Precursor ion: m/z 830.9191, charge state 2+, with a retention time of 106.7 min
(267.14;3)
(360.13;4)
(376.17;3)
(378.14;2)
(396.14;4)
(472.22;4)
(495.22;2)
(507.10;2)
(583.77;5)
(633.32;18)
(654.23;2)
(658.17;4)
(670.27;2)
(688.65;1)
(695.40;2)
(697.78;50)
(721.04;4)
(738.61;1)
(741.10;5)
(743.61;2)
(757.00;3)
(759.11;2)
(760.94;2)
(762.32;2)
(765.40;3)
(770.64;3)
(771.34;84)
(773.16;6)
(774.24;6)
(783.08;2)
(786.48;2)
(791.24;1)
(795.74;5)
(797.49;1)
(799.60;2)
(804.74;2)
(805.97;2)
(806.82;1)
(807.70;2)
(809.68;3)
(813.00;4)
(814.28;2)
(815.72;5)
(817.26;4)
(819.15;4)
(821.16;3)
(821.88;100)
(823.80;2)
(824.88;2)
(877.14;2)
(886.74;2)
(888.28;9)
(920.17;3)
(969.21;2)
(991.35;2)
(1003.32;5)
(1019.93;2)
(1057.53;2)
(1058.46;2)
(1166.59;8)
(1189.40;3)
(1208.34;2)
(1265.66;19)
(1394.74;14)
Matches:
  (tmt)-ELPTAFDYVEFT (very strong, 99%)
Mods: a TMT 6/10/11-plex tag on the N-terminus | Molecular formula: C76[13C]4H114N13[15N]O24 | Calculated monoisotopic mass: 1659.8235 Da | Precursor mass error: +0.1 ppm | Explained intensity: 41% | Cleavages seen: 8 of 11 | Residues whose order the peaks leave open: E1-L2, P3-T4, F11-T12
Identified fragments: 267.14 is y2 | 396.14 is y3 | 495.22 is y4 | 658.17 is y5 | 773.16 is y6 | 920.17 is y7 | 1189.40 is y10 | 472.22 is b2 | 670.27 is b4 | 888.28 is b6 | 1003.32 is b7 | 1166.59 is b8 | 1265.66 is b9 | 1394.74 is b10 | 821.88 is precursor-18^2

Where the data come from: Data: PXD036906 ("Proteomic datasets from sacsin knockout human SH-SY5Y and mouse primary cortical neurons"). Sampled organism(s): Mus musculus. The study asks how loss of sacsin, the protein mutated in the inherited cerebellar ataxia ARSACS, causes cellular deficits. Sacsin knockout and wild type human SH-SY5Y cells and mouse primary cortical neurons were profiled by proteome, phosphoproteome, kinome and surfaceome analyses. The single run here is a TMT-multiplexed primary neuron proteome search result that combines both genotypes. Protein cleavage by trypsin. The fragmentation method was CID. Fragment m/z values are accurate only to about 0.5.